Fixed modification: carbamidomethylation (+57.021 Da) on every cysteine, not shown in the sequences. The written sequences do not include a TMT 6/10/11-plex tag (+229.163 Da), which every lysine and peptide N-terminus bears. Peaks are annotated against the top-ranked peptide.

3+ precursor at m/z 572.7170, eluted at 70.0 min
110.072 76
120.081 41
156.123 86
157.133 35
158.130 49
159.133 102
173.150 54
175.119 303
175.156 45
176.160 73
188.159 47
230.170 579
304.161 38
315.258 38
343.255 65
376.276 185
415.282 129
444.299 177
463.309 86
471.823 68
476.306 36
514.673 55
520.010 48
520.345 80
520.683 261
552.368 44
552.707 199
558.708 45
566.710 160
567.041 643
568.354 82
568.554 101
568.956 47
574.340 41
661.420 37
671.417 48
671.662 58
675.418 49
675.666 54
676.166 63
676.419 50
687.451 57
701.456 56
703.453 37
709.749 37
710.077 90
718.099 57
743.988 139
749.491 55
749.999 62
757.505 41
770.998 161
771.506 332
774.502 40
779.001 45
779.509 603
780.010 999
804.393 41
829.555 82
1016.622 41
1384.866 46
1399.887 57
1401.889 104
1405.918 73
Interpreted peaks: 567.041 precursor-NH3+++, 230.170 cleaved tag, 175.119 y1+, 444.299 y5++, 566.710 precursor-H2O+++, 415.282 b3++, 463.309 b4-NH3++, 829.555 b3+, 471.823 b4++, 343.255 b1+, 687.451 y7++, 1016.622 y6+, 774.502 y4+, 304.161 y2+, 315.258 a1+, 661.420 y3+
First choice: LKEILKER
Match confidence: 99%
Modified residues: only the fixed ones | Molecular formula: C70[13C]12H145N16[15N]3O19 | Calculated monoisotopic mass: 1715.1278 Da | Share of listed intensity explained: 33% | Backbone bonds with an ion: 7 of 7 | Source protein: Tyrosine--tRNA ligase, cytoplasmic (Yars1, Q91WQ3) | Location: 27-34 | Species: Mus musculus | Measured neutral mass: 1715.129 Da | Stretches of unproven order: none

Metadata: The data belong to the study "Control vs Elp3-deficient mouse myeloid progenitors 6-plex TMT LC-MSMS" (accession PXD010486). The sample derives from Mus musculus. Proteins were proteolysed with trypsin. Mass spectrometer used: Q Exactive.